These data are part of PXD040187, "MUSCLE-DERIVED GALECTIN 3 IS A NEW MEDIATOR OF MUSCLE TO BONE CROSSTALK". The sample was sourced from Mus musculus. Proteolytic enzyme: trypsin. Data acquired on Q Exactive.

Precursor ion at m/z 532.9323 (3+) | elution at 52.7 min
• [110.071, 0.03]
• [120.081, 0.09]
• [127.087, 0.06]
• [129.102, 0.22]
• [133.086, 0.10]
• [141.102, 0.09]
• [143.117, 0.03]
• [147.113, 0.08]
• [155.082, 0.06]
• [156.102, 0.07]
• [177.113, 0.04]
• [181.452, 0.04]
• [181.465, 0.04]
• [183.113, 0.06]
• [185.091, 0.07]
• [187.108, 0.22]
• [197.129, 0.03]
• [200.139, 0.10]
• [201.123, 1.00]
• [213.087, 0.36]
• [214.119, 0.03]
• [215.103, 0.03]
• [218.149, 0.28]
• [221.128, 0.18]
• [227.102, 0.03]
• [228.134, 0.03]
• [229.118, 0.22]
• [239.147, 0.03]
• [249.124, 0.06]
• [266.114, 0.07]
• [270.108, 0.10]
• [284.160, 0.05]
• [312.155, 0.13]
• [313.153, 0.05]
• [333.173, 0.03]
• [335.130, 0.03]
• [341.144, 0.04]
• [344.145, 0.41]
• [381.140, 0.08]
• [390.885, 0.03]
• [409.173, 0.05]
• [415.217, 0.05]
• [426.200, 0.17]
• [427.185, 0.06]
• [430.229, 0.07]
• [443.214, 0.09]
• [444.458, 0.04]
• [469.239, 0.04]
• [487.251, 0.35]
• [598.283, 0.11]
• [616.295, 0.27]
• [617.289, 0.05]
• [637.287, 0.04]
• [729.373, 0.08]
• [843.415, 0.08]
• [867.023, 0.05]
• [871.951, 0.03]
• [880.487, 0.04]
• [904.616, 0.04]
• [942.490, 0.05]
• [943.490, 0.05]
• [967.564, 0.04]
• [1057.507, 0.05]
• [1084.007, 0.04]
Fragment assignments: y1 +K 147.113, y2 +A 218.149, y3 +D 333.173, y4 +P 430.229, y5 +G 487.251, y6 +E 616.295, y7 +I 729.373, y8 +N 843.415, y9 +V 942.490, y10 +D 1057.507, b2 +DI 229.118, b3 +D 344.145, b4 +V 443.214, y1-H2O 129.102, y2-H2O 200.139, y5-H2O 469.239, y6-H2O 598.283, b6-H2O 637.287, a2 201.123, a4 415.217, int. GP-CO 127.087, int. GP 155.082, int. PD-CO 185.091, int. DV-CO 187.108, int. VP 197.129, int. PD 213.087, int. VN 214.119, int. DV 215.103, int. NI 228.134, int. GPD 270.108, int. DVP 312.155, int. GPDA 341.144, int. PDVN 426.200, int. DVPD 427.185, y9 isotope 943.490
Shortlist:
1) DIDVPDVNIEGPDAK (prob. 99%)
Modified residues: none
Precursor mass error: +4.5 ppm
Explained intensity: 76%
Cleavages seen: 13 of 14
Protein's organism: Mus musculus
Observed mass: 1595.775 Da